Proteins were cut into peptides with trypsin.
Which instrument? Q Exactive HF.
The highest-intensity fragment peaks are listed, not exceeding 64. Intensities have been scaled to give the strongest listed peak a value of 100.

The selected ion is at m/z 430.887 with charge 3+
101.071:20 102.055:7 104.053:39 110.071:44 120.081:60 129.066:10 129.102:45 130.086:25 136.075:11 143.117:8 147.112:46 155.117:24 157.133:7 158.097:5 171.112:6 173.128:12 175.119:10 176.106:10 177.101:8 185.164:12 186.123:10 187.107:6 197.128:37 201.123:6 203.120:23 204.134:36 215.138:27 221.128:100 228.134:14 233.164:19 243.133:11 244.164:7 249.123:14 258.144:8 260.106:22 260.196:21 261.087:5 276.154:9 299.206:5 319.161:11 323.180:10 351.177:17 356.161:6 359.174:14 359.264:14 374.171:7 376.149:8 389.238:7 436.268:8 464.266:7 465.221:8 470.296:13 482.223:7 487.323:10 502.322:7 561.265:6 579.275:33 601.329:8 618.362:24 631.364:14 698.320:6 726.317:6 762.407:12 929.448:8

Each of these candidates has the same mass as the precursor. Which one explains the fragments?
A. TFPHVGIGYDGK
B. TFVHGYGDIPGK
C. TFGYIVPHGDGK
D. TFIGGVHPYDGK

D - TFIGGVHPYDGK. Looking at matched b and y ions, we get 5 for A, 4 for B, 4 for C and 7 for D.

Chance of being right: 0.99
Matched peaks:
110.071: imm(H)
120.081: imm(F)
129.102: y1-H2O
130.086: y1-NH3
136.075: imm(Y)
147.112: y1
186.123: y2-H2O
187.107: y2-NH3
204.134: y2
221.128: a2
228.134: IGG internal
249.123: b2
319.161: y3
351.177: GGVH internal
376.149: PYD internal
482.223: y4
561.265: y5-H2O
579.275: y5
698.320: y6-H2O
929.448: y9